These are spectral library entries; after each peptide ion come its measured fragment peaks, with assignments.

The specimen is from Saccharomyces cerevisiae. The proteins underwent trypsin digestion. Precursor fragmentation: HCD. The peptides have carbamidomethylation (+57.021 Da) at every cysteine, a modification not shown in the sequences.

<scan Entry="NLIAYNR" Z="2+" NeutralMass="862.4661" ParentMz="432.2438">
<mass_to_charge>74.060 84.045 84.081 86.097 87.056 88.022 88.040 89.060 101.071 102.055 110.072 120.081 129.103 130.087 133.087 136.077 147.114 155.119 157.098 157.135 158.094 159.060 159.078 173.130 173.503 173.513 175.120 183.114 185.039 185.166 200.105 200.141 201.125 203.050 207.115 209.141 215.141 218.152 227.104 228.136 231.045 235.109 237.136 260.199 272.137 272.175 289.135 302.083 306.162 329.185 341.094 359.106 393.228 405.231 464.302 492.297 504.285 523.267 534.275 561.322 632.360 636.352 652.346 704.400</mass_to_charge>
<rel_int>3.83 11.82 25.44 100.00 3.84 7.92 9.42 6.99 9.75 8.73 20.56 18.76 46.61 9.63 8.11 52.49 18.41 5.23 4.93 3.73 4.88 6.92 6.65 13.73 4.83 4.99 25.27 8.92 6.03 8.01 3.90 31.96 6.06 18.27 17.44 14.83 3.63 5.73 3.83 9.71 17.77 3.79 11.90 4.99 4.51 8.03 6.32 6.68 5.76 3.77 4.41 5.16 12.34 25.46 5.36 10.36 8.50 23.89 5.05 23.67 14.56 22.53 3.91 5.13</rel_int>
<label>"" "" "" "L/I immonium" "a1" "" "" "" "" "" "" "" "" "" "" "Y immonium" "" "" "" "" "y1-NH3" "" "" "" "" "" "y1" "" "" "" "" "a2" "" "" "" "" "" "" "" "b2" "" "" "" "" "y2-NH3" "" "" "" "" "" "" "" "" "" "" "" "" "y4" "" "" "" "y5" "" ""</label>
</scan>
Match probability: 85%

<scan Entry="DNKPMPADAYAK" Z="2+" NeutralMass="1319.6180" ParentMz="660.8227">
<mass_to_charge>89.060 129.103 130.087 133.087 136.077 147.114 173.502 173.511 175.120 186.089 201.108 201.125 202.084 209.094 216.136 218.152 226.121 229.102 230.079 235.146 236.105 243.147 244.168 260.198 261.158 263.141 284.127 300.157 323.138 334.178 340.165 341.149 343.238 358.176 362.207 373.223 374.242 381.216 383.196 402.210 452.255 485.792 497.284 518.229 529.818 544.276 546.287 583.259 589.266 603.306 611.347 643.385 652.311 652.864 735.374 772.498 795.357 817.366 859.532 866.415 869.466 963.468 987.591 1058.629</mass_to_charge>
<rel_int>4.65 100.00 5.69 4.89 16.78 16.46 7.80 19.76 6.43 4.47 3.80 3.55 3.92 5.35 4.29 10.56 20.62 4.14 5.30 20.37 4.89 4.27 4.90 4.00 5.47 12.08 4.71 4.42 26.03 4.56 5.41 9.84 5.47 3.65 5.75 13.92 4.14 5.27 5.13 3.47 9.15 3.97 3.75 5.39 4.33 4.24 6.83 3.95 3.46 4.15 8.42 4.78 5.59 4.30 39.92 4.04 5.50 3.98 11.90 4.98 5.23 84.19 4.11 10.37</rel_int>
<label>"" "y1-H2O" "y1-NH3" "" "Y immonium" "y1" "" "" "" "" "" "y2-NH3" "a2" "" "" "y2" "" "" "b2" "" "" "" "" "" "" "" "internal PAD" "" "" "" "b3-H2O" "b3-NH3" "" "b3" "" "" "" "y3" "" "" "y4" "" "" "internal PADAY" "" "" "y10 2+" "internal PMPADA" "internal PADAYA" "y11 2+" "" "" "p-NH3 2+" "" "y7" "" "" "" "" "y8" "" "y9" "" ""</label>
</scan>
Match probability: 99%